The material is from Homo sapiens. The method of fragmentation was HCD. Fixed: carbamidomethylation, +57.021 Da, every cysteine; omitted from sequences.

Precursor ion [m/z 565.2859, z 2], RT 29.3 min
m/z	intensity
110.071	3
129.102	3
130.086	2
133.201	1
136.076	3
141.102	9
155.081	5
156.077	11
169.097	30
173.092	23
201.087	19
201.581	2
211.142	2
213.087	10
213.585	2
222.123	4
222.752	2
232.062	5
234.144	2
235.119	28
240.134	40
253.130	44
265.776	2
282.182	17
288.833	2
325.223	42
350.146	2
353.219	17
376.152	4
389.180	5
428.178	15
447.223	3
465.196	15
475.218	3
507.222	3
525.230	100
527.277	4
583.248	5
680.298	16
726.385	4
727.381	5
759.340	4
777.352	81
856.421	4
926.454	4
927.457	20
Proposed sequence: APALPPGGTDPH (confident)
Calculated monoisotopic mass: 1128.5564 Da; Error: +0.8 ppm; Explained intensity: 78%; Bonds covered: 7 of 11; Protein's organism: Homo sapiens; Measured neutral mass: 1128.557 Da; Order not fixed by the main ion series: A1-P2, G7-D10
Ions assigned:
m/z 110.07: Imm-H
m/z 141.10: a(2)
m/z 155.08: internal-PG
m/z 156.08: y(1)
m/z 169.10: b(2)
m/z 213.09: internal-DP
m/z 222.12: b(3)-H2O
m/z 235.12: y(2)-H2O
m/z 240.13: b(3)
m/z 253.13: y(2)
m/z 282.18: internal-PAL
m/z 325.22: a(4)
m/z 350.15: y(3)-H2O
m/z 353.22: b(4)
m/z 389.18: y(8)²⁺
m/z 428.18: internal-PGGTD
m/z 525.23: internal-PPGGTD
m/z 583.25: y(6)
m/z 680.30: y(7)
m/z 759.34: y(8)-H2O
m/z 777.35: y(8)